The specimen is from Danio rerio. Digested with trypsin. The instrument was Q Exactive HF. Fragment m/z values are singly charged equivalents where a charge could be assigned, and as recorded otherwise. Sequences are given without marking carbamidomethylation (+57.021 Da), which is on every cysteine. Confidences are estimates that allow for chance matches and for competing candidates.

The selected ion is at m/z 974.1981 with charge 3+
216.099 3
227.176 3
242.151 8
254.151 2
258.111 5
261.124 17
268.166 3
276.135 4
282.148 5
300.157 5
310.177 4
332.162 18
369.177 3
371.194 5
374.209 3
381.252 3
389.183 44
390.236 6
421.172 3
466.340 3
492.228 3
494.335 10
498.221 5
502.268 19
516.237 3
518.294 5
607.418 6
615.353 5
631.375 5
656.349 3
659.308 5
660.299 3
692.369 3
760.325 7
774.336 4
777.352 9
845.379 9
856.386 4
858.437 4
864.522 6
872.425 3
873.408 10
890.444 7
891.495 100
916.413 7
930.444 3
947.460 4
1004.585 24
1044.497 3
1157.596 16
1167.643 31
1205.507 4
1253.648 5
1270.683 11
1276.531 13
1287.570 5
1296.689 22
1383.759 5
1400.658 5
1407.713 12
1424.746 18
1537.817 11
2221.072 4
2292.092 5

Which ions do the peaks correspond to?
390.236 y4
518.294 y5 +Q
631.375 y6 +L
891.495 y8 +PY
1004.585 y9 +L
1167.643 y10 +Y
1296.689 y11 +E
1424.746 y12 +Q
1537.817 y13 +I
777.352 b7
890.444 b8 +I
947.460 b9 +G
1044.497 b10 +P
1157.596 b11 +L
1270.683 b12 +L
1383.759 b13 +I
1407.713 y12-NH3
760.325 b7-NH3
872.425 b8-H2O
873.408 b8-NH3
930.444 b9-NH3
1253.648 b12-NH3
216.099 int NT
227.176 int LL
242.151 int IQ
258.111 int QE
261.124 int PY
268.166 int IGP
371.194 int IQE
374.209 int YLP
381.252 int IGPL
421.172 int QEY
502.268 int PYLQ

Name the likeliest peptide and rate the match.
{"NSFNTNVIGPLLIIQEYLPYLQTAAK": "firm, 99%"}

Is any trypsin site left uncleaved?
None.

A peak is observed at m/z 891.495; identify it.
At m/z 891.495: y8, corresponding to the last 8 residues (PYLQTAAK), charge 1+.